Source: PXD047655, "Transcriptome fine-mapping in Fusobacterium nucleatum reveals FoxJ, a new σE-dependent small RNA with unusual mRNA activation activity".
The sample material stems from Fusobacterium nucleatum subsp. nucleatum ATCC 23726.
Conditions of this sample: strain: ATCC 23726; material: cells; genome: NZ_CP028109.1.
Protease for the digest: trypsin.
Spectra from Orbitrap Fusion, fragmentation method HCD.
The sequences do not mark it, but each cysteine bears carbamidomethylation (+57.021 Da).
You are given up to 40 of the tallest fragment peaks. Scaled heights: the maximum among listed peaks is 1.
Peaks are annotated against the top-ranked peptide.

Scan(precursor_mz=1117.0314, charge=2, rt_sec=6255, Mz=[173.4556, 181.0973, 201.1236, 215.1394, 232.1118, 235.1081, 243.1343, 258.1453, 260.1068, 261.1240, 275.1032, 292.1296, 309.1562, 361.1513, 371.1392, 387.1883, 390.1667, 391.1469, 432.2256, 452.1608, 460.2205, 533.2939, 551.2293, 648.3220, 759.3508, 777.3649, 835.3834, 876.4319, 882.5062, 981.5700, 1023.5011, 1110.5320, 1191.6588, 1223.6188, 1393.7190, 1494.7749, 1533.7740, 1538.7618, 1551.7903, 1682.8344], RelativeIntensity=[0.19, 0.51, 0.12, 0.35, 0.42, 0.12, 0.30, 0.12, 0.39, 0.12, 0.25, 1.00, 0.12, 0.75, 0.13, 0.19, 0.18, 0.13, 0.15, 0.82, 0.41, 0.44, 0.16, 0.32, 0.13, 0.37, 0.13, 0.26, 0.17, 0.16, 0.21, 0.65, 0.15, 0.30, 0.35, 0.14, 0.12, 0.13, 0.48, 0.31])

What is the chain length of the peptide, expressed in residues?
It contains 19 residues.

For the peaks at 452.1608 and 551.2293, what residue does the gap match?
The difference is 99.0685, which corresponds to valine (V), residue mass 99.0684.

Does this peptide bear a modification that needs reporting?
None.

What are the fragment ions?
533.2939 (y4) | 648.3220 (y5) | 777.3649 (y6) | 876.4319 (y7) | 1023.5011 (y8) | 1110.5320 (y9) | 1223.6188 (y10) | 1393.7190 (y12) | 1494.7749 (y13) | 1551.7903 (y14) | 1682.8344 (y15) | 292.1296 (b2) | 452.1608 (b3) | 551.2293 (b4) | 258.1453 (y2-H2O) | 387.1883 (y3-H2O) | 759.3508 (y6-H2O) | 1533.7740 (y14-H2O) | 275.1032 (b2-NH3) | 201.1236 (int(IS)) | 232.1118 (int(CV-CO)) | 235.1081 (int(SF)) | 260.1068 (int(CV)) | 391.1469 (int(CVM))

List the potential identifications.
YQCVMGTGLISFVEDKEEK [0.99]

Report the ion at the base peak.
Ion: b2. m/z: 292.1296. Corresponds to the first 2 residues (YQ), charge 1+.

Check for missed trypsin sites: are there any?
Missed cleavage count: 1; located after K16.